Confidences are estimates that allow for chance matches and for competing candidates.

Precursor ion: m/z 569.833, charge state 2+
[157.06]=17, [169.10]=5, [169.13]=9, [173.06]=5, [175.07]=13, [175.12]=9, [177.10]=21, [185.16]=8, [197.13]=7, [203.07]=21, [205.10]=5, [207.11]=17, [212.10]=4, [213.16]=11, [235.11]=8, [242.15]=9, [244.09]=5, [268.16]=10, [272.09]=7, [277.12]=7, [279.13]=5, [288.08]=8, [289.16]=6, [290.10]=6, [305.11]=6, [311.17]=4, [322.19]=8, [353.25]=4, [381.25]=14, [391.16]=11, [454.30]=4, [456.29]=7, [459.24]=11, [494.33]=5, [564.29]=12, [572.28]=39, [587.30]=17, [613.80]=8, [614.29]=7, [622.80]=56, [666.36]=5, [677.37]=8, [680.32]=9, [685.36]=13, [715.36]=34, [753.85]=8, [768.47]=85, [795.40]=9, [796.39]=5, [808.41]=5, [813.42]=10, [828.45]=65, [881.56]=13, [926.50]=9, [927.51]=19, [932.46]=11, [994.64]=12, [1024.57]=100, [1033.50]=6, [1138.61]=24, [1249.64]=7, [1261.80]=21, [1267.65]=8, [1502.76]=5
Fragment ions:
175.12,y1
185.16,a2
213.16,b2
289.16,y3
454.30,b4
572.28,y6
685.36,y7
796.39,y8-NH3
813.42,y8
926.50,y9
Proposed peptides:
* VIIQLPAN[Deamidated]GGR, high, 85%
Modified residues: deamidation on N8
Elemental formula: C50H87N15O15
Monoisotopic mass: 1137.6506 Da
Matched intensity: 12%
Backbone bonds with an ion: 6 of 10
Order not fixed by the main ion series: V1-I2, P6-N8

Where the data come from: Sample origin: Homo sapiens. Experimental condition: material: kidney glomeruli (laser-microdissected, FFPE biopsy); clinical group: membranous nephropathy. The sample was digested using trypsin. MS instrument: Q Exactive.